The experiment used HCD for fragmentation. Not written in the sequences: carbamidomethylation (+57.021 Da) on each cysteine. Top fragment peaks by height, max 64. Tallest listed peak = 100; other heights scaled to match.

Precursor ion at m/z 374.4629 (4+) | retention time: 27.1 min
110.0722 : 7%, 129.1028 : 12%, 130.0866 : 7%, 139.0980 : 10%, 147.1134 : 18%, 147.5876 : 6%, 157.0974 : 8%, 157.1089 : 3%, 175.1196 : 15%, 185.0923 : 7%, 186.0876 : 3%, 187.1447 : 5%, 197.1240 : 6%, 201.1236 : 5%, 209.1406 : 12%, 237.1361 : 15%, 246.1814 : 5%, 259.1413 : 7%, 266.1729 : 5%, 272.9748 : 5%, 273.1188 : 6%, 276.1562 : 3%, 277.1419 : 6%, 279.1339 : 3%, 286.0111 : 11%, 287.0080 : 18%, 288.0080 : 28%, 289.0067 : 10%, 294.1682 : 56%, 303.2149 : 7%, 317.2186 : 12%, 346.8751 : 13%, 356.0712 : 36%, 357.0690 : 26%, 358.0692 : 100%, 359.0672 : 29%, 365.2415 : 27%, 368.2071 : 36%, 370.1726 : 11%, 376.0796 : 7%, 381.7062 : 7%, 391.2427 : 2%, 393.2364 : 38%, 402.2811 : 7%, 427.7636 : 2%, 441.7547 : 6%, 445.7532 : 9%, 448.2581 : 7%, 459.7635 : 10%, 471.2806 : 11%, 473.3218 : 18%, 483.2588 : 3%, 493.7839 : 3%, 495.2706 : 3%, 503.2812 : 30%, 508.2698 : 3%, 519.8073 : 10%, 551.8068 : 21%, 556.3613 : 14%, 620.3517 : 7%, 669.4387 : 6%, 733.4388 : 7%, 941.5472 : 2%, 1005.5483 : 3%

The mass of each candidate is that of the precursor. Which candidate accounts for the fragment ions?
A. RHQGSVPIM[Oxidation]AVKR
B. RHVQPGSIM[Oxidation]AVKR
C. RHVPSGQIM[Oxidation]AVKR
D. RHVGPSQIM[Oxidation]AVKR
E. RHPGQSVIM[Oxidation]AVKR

C, peptide RHVPSGQIM[Oxidation]AVKR. A count of matched b and y ions gives 9 for A, 13 for B, 16 for C, 13 for D and 9 for E.

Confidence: very strong
What each peak is:
| m/z | ion |
|---|---|
| 175.12 | y1 |
| 303.21 | y2 |
| 402.28 | y3 |
| 473.32 | y4 |
| 620.35 | y5 |
| 733.44 | y6 |
| 459.76 | y8++ |
| 1005.55 | y9 |
| 503.28 | y9++ |
| 551.81 | y10++ |
| 368.21 | y10+++ |
| 294.17 | b2 |
| 147.59 | b2++ |
| 393.24 | b3 |
| 197.12 | b3++ |
| 381.71 | b7++ |
| 157.11 | y1-H2O |
| 556.36 | y5-CH4SO |
| 669.44 | y6-CH4SO |
| 427.76 | y8-CH4SO++ |
| 471.28 | y9-CH4SO++ |
| 519.81 | y10-CH4SO++ |
| 276.16 | b2-H2O |
| 277.14 | b2-NH3 |
| 237.14 | b4-NH3++ |
| 266.17 | a2 |
| 365.24 | a3 |
| 157.10 | int. PS-CO |
| 185.09 | int. PS |
| 186.09 | int. GQ |
| 273.12 | int. SGQ |
| 370.17 | int. PSGQ |
| 483.26 | int. PSGQI |
| 110.07 | imm. H |